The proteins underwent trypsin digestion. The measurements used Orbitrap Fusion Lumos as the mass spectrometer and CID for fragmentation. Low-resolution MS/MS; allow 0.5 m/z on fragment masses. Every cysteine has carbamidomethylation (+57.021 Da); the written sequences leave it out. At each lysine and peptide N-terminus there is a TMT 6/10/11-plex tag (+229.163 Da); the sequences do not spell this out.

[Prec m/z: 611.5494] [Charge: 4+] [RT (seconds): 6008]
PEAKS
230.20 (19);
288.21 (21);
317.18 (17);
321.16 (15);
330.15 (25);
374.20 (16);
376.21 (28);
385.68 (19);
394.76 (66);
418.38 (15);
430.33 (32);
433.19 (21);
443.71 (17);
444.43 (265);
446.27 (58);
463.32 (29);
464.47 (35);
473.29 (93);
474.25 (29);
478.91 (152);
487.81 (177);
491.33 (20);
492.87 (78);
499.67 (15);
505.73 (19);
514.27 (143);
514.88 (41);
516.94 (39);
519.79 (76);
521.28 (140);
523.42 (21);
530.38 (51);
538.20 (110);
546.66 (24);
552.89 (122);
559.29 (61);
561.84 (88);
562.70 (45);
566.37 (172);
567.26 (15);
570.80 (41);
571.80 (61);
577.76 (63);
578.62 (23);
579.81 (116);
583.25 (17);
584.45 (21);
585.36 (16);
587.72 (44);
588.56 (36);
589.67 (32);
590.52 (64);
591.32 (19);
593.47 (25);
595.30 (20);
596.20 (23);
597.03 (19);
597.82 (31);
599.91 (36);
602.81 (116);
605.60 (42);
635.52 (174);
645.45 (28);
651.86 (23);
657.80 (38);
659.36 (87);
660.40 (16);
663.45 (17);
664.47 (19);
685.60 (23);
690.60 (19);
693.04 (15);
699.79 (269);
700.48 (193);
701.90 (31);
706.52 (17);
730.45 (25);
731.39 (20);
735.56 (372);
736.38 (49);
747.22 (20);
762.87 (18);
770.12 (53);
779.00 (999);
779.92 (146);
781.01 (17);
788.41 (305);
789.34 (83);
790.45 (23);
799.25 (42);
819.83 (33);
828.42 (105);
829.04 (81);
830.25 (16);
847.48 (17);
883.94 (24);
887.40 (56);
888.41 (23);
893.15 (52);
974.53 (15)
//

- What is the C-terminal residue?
  Arginine (R)

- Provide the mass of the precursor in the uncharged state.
  It is 2442.168 Da, since (m/z − 1.00728) × 4 gives that value.

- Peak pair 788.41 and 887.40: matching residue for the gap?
  For a gap of 98.99, the match is valine (V), with residue mass 99.07.

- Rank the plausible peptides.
  AATGEEVSAEDLGGADLHCRR (confidence 0.99)

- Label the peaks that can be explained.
    491.33 y3
  521.28 y9^2+
  577.76 y10^2+
  635.52 y11^2+
  699.79 y12^2+
  735.56 y13^2+
  779.00 y14^2+
  828.42 y15^2+
  552.89 y15^3+
  473.29 b3
  530.38 b4
  659.36 b5
  788.41 b6
  887.40 b7
  444.43 b7^2+
  487.81 b8^2+
  660.40 b5 M+1
  789.34 b6 M+1
  888.41 b7 M+1